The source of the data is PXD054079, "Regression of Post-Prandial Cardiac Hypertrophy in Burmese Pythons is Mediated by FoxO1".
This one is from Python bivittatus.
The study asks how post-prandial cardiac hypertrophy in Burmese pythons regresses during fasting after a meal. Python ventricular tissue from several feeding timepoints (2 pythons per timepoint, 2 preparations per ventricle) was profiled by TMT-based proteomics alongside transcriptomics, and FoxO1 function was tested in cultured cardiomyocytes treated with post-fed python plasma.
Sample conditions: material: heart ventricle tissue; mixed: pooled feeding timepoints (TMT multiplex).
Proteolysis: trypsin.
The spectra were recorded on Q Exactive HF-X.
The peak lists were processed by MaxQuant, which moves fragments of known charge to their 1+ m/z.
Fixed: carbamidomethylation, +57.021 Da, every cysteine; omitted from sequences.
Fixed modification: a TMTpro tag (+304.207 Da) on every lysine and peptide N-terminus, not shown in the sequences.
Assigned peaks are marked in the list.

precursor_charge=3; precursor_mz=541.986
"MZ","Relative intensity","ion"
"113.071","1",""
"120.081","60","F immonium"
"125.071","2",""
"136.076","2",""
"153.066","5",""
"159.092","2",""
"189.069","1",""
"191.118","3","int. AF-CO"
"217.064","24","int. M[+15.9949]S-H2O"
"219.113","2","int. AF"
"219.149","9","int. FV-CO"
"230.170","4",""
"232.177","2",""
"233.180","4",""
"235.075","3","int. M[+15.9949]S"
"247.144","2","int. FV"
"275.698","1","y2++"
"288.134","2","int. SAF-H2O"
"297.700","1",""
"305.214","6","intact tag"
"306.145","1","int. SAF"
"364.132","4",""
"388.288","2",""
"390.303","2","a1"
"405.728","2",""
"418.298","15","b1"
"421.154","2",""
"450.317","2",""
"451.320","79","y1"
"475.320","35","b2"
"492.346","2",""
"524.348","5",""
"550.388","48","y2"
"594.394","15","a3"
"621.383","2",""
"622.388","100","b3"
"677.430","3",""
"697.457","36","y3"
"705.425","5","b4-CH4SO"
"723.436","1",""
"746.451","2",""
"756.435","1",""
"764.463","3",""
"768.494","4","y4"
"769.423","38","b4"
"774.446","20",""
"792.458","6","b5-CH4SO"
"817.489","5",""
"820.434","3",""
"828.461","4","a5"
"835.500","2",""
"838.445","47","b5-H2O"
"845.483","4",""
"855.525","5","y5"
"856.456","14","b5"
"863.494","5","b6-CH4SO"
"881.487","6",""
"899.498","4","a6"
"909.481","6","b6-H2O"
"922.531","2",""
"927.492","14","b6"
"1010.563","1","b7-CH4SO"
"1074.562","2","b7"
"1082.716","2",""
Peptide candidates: {"LGFM[+15.9949]SAFVK": "secure, 99%"}
Monoisotopic mass: 1622.9351 Da; Cleavages seen: 8 of 8; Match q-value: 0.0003; Source protein: Dihydrolipoyllysine-residue succinyltransferase component of 2-oxoglutarate dehydrogenase complex, mitochondrial (DLST, A0A9F2KV04); Organism: Python bivittatus; Measured neutral mass: 1622.936 Da